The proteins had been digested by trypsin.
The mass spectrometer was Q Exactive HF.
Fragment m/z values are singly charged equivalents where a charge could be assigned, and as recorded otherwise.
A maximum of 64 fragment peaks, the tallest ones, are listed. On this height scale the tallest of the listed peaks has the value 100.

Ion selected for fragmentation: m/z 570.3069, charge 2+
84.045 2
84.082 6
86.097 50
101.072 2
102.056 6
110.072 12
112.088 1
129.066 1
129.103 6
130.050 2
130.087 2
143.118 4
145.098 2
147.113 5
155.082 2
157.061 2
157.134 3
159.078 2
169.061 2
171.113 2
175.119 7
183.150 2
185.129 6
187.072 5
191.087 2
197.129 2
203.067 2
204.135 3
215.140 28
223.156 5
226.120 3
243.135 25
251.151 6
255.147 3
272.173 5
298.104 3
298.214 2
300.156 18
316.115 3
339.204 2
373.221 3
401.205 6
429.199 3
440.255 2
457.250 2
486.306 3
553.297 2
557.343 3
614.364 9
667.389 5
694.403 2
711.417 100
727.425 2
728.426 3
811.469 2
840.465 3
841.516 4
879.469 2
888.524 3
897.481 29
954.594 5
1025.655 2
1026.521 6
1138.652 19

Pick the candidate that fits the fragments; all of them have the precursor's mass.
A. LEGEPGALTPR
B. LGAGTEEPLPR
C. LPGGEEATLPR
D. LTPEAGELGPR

Answer: A

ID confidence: very high
Peak labels: 84.045 immonium E-H2O, 86.097 immonium L/I, 101.072 internal GA-CO, 102.056 immonium E, 112.088 immonium R-NH3, 129.066 internal GA, 155.082 internal PG, 157.134 internal AL-CO, 159.078 internal EG-CO, 169.061 internal EG-H2O, 175.119 y1, 185.129 internal AL, 187.072 internal EG, 215.140 a2, 226.120 internal PGA, 243.135 b2, 255.147 y2-NH3, 272.173 y2, 298.104 internal EGE-H2O, 300.156 b3, 316.115 internal EGE, 339.204 internal PGAL, 373.221 y3, 401.205 a4, 429.199 b4, 440.255 internal PGALT, 486.306 y4, 557.343 y5, 614.364 y6, 711.417 y7, 840.465 y8, 879.469 y9-H2O, 897.481 y9, 1026.521 y10